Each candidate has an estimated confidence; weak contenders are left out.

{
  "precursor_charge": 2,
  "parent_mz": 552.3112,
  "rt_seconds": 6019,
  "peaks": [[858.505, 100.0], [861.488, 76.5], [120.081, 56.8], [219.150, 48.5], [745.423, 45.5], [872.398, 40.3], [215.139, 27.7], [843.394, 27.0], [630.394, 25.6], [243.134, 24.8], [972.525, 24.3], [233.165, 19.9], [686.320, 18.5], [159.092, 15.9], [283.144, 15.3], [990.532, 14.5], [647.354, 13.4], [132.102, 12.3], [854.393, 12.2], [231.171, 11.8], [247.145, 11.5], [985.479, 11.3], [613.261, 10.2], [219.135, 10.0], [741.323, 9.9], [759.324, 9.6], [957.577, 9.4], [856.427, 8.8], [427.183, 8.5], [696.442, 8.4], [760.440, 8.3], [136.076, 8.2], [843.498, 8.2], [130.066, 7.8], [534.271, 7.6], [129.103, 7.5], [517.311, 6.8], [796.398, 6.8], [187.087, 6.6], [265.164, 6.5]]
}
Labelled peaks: y1 at 132.102, a2 at 215.139, b2 at 243.134, y4 at 534.271, y5 at 647.354, y6 at 760.440, y7 at 861.488, b8 at 972.525, y8 at 990.532
Best hit: IETLIRDML (0.99)
Precursor error: +2.0 ppm | Share of listed intensity explained: 26% | Cleavages seen: 6 of 8 | Residues whose order the peaks leave open: R6-M8
Probably mixed in: FVIDLQTRL (2+, m/z 552.82): b2 at 247.145, y4 at 517.311, y5 at 630.394, y6 at 745.423, y7 at 858.505, y8 at 957.577

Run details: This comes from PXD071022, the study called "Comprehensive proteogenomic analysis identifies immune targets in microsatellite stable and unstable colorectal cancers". The sample was taken from Homo sapiens. The sample: material: primary tumor tissue (colon); clinical group: colorectal adenocarcinoma; extract: HLA class I peptides (W6/32 immunoprecipitation). The experiment did not involve protease digestion of the sample. Spectra were acquired on Orbitrap Ascend.